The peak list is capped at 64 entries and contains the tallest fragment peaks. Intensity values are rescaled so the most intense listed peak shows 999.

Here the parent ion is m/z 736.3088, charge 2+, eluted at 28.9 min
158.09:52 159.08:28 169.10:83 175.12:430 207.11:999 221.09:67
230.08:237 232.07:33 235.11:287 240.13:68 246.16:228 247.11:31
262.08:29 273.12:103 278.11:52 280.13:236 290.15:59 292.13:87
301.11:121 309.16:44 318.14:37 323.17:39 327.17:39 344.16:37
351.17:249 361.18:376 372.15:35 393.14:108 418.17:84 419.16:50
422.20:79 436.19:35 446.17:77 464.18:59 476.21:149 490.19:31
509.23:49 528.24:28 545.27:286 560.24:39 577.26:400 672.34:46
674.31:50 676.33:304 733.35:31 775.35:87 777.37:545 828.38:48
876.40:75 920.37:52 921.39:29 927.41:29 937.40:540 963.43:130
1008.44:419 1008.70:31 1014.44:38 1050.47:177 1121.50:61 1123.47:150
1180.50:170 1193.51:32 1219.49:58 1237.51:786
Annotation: 175.12 y1, 290.15 y2, 361.18 y3, 476.21 y4, 577.26 y5, 676.33 y6, 777.37 y7, 937.40 y8, 1008.44 y9, 1123.47 y10, 1180.50 y11, 1237.51 y12, 235.11 b2, 292.13 b3, 464.18 b5, 158.09 y1-17, 273.12 y2-17, 344.16 y3-17, 920.37 y8-17, 1219.49 y12-18, 446.17 b5-18, 207.11 a2, 221.09 internal YG, 230.08 internal GGD, 232.07 internal AC[+57.0215], 262.08 internal C[+57.0215]T, 278.11 internal YGG, 301.11 internal GGDA, 393.14 internal YGGD
Potential peptides:
  AYGGDAC[+57.0215]TVTDADR | 0.99
Modified residues: carbamidomethylation on C7
Matched intensity: 72%

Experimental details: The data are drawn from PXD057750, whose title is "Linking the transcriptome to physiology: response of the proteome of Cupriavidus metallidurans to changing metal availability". Species: Cupriavidus metallidurans CH34. Recorded for this sample: medium: Tris-buffered mineral salt medium with sodium gluconate. The peptides come from proteins digested with trypsin. Instrument and fragmentation method: Orbitrap Exploris 480, HCD.